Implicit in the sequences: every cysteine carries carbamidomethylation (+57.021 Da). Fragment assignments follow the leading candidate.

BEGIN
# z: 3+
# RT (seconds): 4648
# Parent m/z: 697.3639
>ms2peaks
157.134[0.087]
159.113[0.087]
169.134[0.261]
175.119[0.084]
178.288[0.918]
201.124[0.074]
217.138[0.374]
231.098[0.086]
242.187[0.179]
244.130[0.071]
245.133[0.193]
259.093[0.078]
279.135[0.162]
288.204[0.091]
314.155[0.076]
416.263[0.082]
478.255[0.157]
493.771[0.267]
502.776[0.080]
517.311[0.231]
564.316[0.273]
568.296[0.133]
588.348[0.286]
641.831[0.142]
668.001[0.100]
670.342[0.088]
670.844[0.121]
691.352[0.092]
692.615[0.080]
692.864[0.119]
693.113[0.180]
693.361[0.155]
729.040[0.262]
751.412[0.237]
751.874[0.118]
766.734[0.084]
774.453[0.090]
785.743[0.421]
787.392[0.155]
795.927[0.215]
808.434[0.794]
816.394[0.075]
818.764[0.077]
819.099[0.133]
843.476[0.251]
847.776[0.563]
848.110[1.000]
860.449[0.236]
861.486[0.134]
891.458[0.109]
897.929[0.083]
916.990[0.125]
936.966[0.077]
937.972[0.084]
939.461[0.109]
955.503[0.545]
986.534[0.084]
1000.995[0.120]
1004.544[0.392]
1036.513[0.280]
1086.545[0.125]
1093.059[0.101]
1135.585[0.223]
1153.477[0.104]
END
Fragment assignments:
ion	m/z
y1	175.119
int. LS	201.124
int. SE[Methyl]	231.098
y2	288.204
y3	416.263
y8^2+	478.255
b9-18^2+	493.771
b9^2+	502.776
y4	517.311
b5	564.316
b10^2+	568.296
y5	588.348
b11^2+	641.831
b12^2+	670.342
b12^2+ M+1	670.844
y6	751.412
b13^2+	751.874
b7	774.453
b14^2+	787.392
y7	808.434
b8-18	843.476
b8	861.486
y8	955.503
b9-18	986.534
b9	1004.544
y9	1086.545
b10	1135.585
First choice: IHAE[Methyl]VPLSE[Methyl]MFGYATQLR
Confidence: fairly confident, 85%
Other possibilities: none found
Modified residues: methylation on E4 and methylation on E9; Chemical formula: C95H148N24O27S; Monoisotopic mass: 2089.0666 Da; Error: +1.5 ppm; Explained intensity: 42%; Bond coverage: 12 of 17; Taxon: Escherichia coli; Measured neutral mass: 2089.070 Da; Residues the ladder does not order: I1-V5, P6-L7

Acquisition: The sample material stems from Escherichia coli. Digestion of the proteins employed trypsin. Instrument: Orbitrap Fusion Lumos, HCD.